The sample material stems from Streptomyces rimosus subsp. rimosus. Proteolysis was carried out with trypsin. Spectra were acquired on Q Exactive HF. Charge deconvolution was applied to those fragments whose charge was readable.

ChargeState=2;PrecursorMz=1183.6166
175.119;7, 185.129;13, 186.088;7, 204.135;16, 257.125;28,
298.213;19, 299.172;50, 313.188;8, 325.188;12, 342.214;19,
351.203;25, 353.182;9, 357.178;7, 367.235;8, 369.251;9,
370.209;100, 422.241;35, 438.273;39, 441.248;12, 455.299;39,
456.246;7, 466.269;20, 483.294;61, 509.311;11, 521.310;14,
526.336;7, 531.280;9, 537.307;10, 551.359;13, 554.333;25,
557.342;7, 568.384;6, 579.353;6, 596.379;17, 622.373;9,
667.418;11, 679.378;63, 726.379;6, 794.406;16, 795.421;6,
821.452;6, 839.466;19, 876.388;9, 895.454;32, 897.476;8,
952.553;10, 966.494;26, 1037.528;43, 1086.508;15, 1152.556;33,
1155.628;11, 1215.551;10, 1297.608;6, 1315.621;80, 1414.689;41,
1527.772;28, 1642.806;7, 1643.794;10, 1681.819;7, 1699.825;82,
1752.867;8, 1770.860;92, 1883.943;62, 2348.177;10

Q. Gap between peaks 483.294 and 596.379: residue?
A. A residue mass of 113.084, that of leucine or isoleucine (L/I), matches the observed gap of 113.085.

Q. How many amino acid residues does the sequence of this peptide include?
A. Length: 24 residues.

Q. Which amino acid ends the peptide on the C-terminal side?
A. The residue is lysine (K).

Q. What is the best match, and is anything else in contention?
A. LGQAIIAGDLVYDAATDGTVAFGK
Estimated probability: 99%
Competing matches: none close

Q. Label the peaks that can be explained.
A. 185.129 [AI internal]; 186.088 [GQ internal]; 204.135 [y2]; 257.125 [GQA internal]; 298.213 [AII internal]; 299.172 [b3]; 313.188 [QAI internal]; 342.214 [a4]; 351.203 [y3]; 353.182 [b4-NH3]; 357.178 [IAGD internal]; 369.251 [AIIA internal]; 370.209 [b4]; 422.241 [y4]; 455.299 [a5]; 466.269 [b5-NH3]; 483.294 [b5]; 521.310 [y5]; 568.384 [a6]; 579.353 [b6-NH3]; 596.379 [b6]; 667.418 [b7]; 679.378 [y7]; 794.406 [y8]; 821.452 [b9-H2O]; 839.466 [b9]; 895.454 [y9]; 952.553 [b10]; 966.494 [y10]; 1037.528 [y11]; 1152.556 [y12]; 1297.608 [y13-H2O]; 1315.621 [y13]; 1414.689 [y14]; 1527.772 [y15]; 1642.806 [y16]; 1681.819 [y17-H2O]; 1699.825 [y17]; 1770.860 [y18]; 1883.943 [y19]

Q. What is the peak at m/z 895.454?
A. m/z 895.454 is identified as y9, representing the last 9 residues (TDGTVAFGK), charge 1+.

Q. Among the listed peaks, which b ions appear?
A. b3, b4, b5, b6, b7, b9 and b10.

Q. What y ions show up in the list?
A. y2, y3, y4, y5, y7, y8, y9, y10, y11, y12, y13, y14, y15, y16, y17, y18 and y19.